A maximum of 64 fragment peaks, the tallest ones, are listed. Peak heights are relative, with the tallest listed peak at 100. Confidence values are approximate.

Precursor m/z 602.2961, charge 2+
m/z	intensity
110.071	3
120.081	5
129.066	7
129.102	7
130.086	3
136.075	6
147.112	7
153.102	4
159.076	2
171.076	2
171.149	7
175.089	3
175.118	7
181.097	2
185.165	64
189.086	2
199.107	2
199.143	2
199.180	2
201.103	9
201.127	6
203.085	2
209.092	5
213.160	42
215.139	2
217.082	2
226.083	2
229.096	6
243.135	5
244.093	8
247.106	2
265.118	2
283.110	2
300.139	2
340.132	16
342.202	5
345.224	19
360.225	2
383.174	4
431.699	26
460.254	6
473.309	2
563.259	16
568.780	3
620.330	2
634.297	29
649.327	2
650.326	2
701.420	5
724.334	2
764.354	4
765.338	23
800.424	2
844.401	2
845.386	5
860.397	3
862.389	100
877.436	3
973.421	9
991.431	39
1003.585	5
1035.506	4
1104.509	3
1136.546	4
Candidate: VIEPMACDGLR
Certainty: 0.99
Modified residues: none
Theoretical neutral mass: 1202.5788 Da
Precursor error: -0.9 ppm
Bond coverage: 9 of 10
Neutral mass: 1202.578 Da
Fragment ions: 175.089 (internal MA-CO), 175.118 (y(1)), 185.165 (a(2)), 203.085 (internal MA), 213.160 (b(2)), 215.139 (internal IE-CO), 243.135 (internal IE), 300.139 (internal PMA), 342.202 (b(3)), 345.224 (y(3)), 383.174 (y(7)++), 431.699 (y(8)++), 460.254 (y(4)), 563.259 (y(5)), 634.297 (y(6)), 765.338 (y(7)), 862.389 (y(8)), 973.421 (y(9)-H2O), 991.431 (y(9)), 1104.509 (y(10))

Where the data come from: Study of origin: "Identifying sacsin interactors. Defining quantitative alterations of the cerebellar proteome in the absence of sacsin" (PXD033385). Organisms in this study: Homo sapiens and Mus musculus. Recorded for this sample: strain: C57BL/6; material: cerebellum; genotype: Sacs knockout; extract: whole tissue lysate (8 M urea); method: Orbitrap Exploris 480. The digest was prepared with trypsin. Dissociation method: HCD.